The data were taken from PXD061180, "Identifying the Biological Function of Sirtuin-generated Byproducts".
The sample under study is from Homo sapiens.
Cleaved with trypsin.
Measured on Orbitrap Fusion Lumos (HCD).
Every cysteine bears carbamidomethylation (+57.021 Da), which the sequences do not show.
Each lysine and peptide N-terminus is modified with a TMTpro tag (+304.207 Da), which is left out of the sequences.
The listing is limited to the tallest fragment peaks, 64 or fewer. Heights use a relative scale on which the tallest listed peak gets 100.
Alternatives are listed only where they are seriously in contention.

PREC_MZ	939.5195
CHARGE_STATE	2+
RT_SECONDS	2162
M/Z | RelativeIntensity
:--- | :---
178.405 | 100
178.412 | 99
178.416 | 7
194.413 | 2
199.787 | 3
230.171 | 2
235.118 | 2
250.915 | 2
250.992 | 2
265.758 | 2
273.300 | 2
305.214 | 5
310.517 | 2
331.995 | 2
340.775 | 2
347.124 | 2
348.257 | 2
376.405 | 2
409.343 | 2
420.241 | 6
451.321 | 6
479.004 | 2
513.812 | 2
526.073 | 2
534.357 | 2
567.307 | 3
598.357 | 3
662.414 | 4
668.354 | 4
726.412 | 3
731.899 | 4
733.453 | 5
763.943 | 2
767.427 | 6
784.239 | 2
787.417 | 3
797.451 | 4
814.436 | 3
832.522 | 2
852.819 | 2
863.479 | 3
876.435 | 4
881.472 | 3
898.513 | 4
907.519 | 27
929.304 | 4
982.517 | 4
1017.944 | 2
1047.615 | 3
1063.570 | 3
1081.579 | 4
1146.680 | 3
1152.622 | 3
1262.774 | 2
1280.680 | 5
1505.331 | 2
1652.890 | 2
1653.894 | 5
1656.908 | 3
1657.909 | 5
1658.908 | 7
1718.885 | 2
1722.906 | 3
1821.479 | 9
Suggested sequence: DFTVNTVAGAM[Oxidation]K, 90%
Intensity explained: 25%
Cleavages seen: 10 of 11
Protein match: Rho GTPase-activating protein 35 (ARHGAP35, Q9NRY4)
Peak annotations: 305.214 [cleaved tag], 420.241 [b1], 451.321 [y1], 534.357 [y2-CH4SO], 567.307 [b2], 598.357 [y2], 662.414 [y4-CH4SO], 668.354 [b3], 726.412 [y4], 733.453 [y5-CH4SO], 767.427 [b4], 797.451 [y5], 832.522 [y6-CH4SO], 881.472 [b5], 907.519 [precursor-CH4SO^2+], 982.517 [b6], 1047.615 [y8-CH4SO], 1063.570 [b7-H2O], 1081.579 [b7], 1146.680 [y9-CH4SO], 1152.622 [b8], 1280.680 [b10]